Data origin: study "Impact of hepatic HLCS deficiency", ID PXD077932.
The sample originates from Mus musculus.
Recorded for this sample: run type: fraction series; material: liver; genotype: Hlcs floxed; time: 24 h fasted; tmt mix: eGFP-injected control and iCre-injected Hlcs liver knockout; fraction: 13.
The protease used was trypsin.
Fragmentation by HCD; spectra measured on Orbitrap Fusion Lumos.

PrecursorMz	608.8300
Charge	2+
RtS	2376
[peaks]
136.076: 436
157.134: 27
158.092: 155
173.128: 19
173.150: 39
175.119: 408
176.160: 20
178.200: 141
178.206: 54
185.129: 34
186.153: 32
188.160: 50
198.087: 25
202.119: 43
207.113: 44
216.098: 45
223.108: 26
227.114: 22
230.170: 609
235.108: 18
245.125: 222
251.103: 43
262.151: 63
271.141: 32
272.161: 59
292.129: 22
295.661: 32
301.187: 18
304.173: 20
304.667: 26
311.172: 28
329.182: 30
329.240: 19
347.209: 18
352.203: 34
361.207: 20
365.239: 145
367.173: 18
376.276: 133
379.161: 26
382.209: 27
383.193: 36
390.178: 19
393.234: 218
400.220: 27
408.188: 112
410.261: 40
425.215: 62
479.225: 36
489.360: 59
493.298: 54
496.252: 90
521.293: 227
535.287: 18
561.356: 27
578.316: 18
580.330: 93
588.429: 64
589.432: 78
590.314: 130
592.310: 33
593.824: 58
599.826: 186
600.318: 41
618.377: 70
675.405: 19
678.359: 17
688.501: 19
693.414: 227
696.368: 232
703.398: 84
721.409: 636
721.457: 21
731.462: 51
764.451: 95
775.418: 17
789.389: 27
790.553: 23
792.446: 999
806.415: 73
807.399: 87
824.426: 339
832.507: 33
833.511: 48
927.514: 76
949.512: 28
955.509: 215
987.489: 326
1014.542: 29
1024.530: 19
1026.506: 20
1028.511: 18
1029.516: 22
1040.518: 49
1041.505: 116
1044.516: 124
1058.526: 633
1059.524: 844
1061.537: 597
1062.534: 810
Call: (+229.16)-YQSLAYSR
Reliability: 0.99
Monoisotopic mass: 1215.6451 Da
Matched intensity: 57%
Bonds covered: 6 of 7
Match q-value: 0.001
Species: Mus musculus
Measured neutral mass: 1215.645 Da
Order not fixed by the main ion series: S3-L4
Explained peaks: 175.119 [y1], 262.151 [y2], 425.215 [y3], 496.252 [y4], 696.368 [y6], 824.426 [y7], 393.234 [b1], 521.293 [b2], 721.409 [b4], 792.446 [b5], 955.509 [b6], 158.092 [y1-NH3], 245.125 [y2-NH3], 408.188 [y3-NH3], 479.225 [y4-NH3], 592.310 [y5-NH3], 678.359 [y6-H2O], 806.415 [y7-H2O], 807.399 [y7-NH3], 590.314 [b3-H2O], 703.398 [b4-H2O], 775.418 [b5-NH3], 1024.530 [b7-H2O], 365.239 [a1], 493.298 [a2], 580.330 [a3], 693.414 [a4], 764.451 [a5], 927.514 [a6], 599.826 [p-H2O 2+], 600.318 [p-NH3 2+], 157.134 [internal LA-CO], 185.129 [internal LA], 198.087 [internal QS-H2O], 207.113 [internal AY-CO], 216.098 [internal QS], 223.108 [internal YS-CO], 235.108 [internal AY], 251.103 [internal YS], 272.161 [internal SLA], 311.172 [internal QSL-H2O], 329.182 [internal QSL], 400.220 [internal QSLA], 136.076 [Imm-Y], 230.170 [cleaved tag]